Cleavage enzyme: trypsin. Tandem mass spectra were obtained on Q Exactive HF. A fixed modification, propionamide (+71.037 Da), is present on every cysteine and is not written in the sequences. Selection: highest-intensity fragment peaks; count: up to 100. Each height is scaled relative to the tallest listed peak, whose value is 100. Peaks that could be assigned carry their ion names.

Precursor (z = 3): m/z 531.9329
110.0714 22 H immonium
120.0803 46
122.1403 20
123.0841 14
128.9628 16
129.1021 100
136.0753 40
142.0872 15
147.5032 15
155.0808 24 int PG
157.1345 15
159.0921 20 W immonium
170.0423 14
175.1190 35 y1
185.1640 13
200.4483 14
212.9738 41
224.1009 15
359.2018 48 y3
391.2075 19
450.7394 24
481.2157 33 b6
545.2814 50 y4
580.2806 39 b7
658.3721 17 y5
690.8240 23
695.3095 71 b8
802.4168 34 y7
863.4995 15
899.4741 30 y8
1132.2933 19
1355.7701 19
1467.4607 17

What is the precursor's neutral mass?
Mass (neutral) 1592.777 Da, computed as (m/z − 1.00728) × 3.

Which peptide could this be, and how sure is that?
HGAASGVDPGSLWPSR
ID confidence: 99%
Close rivals: n/a

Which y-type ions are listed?
y1, y3, y4, y5, y7 and y8.

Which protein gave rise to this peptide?
Large ribosomal subunit protein mL64 (GADD45GIP1, A1A4P4), residues 64 to 79.

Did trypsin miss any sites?
Missed cleavages: none.